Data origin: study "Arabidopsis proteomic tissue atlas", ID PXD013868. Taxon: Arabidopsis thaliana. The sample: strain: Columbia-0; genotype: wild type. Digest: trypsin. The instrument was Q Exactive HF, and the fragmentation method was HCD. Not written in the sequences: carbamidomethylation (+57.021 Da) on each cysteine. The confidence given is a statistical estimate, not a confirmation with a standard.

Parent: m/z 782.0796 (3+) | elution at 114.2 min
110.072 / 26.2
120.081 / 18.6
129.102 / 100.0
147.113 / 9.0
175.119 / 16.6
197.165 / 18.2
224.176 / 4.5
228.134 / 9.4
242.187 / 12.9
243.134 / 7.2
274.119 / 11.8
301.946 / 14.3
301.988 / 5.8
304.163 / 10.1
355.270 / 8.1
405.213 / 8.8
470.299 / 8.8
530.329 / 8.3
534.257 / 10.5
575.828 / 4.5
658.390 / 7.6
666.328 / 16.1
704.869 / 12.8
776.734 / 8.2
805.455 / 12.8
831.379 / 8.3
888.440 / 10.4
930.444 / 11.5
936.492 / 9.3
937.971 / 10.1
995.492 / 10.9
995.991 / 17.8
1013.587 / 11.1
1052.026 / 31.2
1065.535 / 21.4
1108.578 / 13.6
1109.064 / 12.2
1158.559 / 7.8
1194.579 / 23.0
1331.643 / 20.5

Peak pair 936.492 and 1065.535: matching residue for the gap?
The residue mass of glutamate (E) is 129.043, which matches the gap of 129.043.

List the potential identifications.
KLLDVTETIHEEMFQLIER (confidence 99%)

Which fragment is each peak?
y1 175.12; y2 304.16; y4 530.33; y5 658.39; y6 805.46; y7 936.49; y8 1065.54; y9 1194.58; y10 1331.64; y10^2 666.33; y14^2 888.44; y15^2 937.97; y16^2 995.49; y17^2 1052.03; y18^2 1108.58; b2 242.19; b3 355.27; b4 470.30; b9 1013.59; b10^2 575.83; b12^2 704.87; b2-H2O 224.18; int. IE 243.13; imm H 110.07; imm F 120.08; y16^2 iso1 995.99

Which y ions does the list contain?
y1, y2, y4, y5, y6, y7, y8, y9, y10, y14, y15, y16, y17 and y18.